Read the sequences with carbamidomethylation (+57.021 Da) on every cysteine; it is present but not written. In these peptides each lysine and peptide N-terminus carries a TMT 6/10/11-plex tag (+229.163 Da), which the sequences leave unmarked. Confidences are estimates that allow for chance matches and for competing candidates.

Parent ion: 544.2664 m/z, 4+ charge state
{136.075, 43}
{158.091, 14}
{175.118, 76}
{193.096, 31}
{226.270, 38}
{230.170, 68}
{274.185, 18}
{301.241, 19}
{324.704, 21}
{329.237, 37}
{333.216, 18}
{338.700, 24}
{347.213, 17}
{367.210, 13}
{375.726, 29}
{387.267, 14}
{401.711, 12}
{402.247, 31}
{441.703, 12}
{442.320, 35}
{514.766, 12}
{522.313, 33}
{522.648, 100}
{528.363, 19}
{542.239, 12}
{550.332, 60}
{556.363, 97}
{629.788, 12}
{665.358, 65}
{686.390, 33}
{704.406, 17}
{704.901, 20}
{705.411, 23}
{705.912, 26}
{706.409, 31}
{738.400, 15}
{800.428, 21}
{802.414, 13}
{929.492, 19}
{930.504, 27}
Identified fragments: 175.118 (y1), 274.185 (y2), 387.267 (y3), 550.332 (y4), 665.358 (y5), 802.414 (y6), 401.711 (y6 2+), 329.237 (b1), 442.320 (b2), 556.363 (b3), 347.213 (b4 2+), 375.726 (b5 2+), 514.766 (b7 2+), 629.788 (b9 2+), 542.239 (b12 3+), 158.091 (y1-NH3), 338.700 (b4-NH3 2+), 367.210 (b5-NH3 2+), 301.241 (a1), 528.363 (a3), 136.075 (Y immonium), 230.170 (cleaved tag)
Top candidate: VLNHGYDDDNHDYIVR
Conf.: 99%
PTMs: only the fixed ones
Precursor error: -1.2 ppm
Intensity explained: 58%
Cleavages seen: 13 of 15
Protein match: Dual specificity tyrosine-phosphorylation-regulated kinase 1B (DYRK1B, Q9Y463)
Residues: 87-102

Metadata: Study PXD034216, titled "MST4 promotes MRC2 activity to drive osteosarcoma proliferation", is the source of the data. The biological source of the sample is Homo sapiens. Sample conditions: strain: SaOS-2; material: osteosarcoma cells; tmt mix: MST4 overexpression and empty vector control, three replicates each. Protease: trypsin. Fragment spectra were generated by HCD and measured on Orbitrap Fusion.